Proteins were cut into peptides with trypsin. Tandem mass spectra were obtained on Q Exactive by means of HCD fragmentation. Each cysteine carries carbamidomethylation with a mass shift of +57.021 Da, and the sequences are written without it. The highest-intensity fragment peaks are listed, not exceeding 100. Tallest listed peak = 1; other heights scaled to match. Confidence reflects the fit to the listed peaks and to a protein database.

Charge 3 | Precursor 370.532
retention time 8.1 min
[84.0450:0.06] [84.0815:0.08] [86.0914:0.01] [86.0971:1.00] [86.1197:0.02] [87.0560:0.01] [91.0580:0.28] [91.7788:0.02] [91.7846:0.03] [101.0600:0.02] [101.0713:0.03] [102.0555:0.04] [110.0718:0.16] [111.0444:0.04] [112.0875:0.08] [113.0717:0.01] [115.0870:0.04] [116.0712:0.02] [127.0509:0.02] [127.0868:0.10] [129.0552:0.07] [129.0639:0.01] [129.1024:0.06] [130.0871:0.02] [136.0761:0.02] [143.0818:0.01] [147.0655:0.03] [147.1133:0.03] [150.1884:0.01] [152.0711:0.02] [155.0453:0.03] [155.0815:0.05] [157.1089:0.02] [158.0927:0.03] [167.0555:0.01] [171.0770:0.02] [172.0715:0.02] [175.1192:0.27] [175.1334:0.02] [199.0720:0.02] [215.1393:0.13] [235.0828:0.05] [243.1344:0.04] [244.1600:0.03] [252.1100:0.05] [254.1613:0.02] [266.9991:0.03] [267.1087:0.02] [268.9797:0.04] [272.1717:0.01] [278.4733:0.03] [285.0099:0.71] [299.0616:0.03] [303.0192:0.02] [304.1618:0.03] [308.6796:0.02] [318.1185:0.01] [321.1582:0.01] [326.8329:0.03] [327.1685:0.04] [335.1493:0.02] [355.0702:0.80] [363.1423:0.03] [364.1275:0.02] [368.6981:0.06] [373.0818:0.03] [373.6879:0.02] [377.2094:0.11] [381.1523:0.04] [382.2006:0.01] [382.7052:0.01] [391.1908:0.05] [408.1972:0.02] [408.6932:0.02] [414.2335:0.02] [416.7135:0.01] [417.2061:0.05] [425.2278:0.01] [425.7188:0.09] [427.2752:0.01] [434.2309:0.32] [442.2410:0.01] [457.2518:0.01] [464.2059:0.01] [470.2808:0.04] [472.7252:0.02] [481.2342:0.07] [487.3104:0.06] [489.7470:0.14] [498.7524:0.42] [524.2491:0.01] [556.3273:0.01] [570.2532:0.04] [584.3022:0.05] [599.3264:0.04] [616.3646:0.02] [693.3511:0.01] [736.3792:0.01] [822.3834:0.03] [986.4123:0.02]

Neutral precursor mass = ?
1108.574 Da. Working: subtract the proton mass 1.00728 from the m/z, then multiply by 3.

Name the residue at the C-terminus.
It is arginine (R).

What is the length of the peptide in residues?
Number of residues: 9.

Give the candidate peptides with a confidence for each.
1) IENHEGVRR - 99%

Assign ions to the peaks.
175.1192 → y1
487.3104 → y4
244.1600 → y4 2+
308.6796 → y5 2+
377.2094 → y6 2+
434.2309 → y7 2+
498.7524 → y8 2+
243.1344 → b2
157.1089 → y1-H2O
158.0927 → y1-NH3
470.2808 → y4-NH3
599.3264 → y5-NH3
736.3792 → y6-NH3
368.6981 → y6-NH3 2+
425.2278 → y7-H2O 2+
425.7188 → y7-NH3 2+
489.7470 → y8-H2O 2+
215.1393 → a2
252.1100 → internal NH
267.1087 → internal HE
363.1423 → internal ENH-H2O
381.1523 → internal ENH
442.2410 → internal EGVR
84.0450 → Imm-E-H2O
86.0971 → Imm-L/I
87.0560 → Imm-N
102.0555 → Imm-E
110.0718 → Imm-H
112.0875 → Imm-R-NH3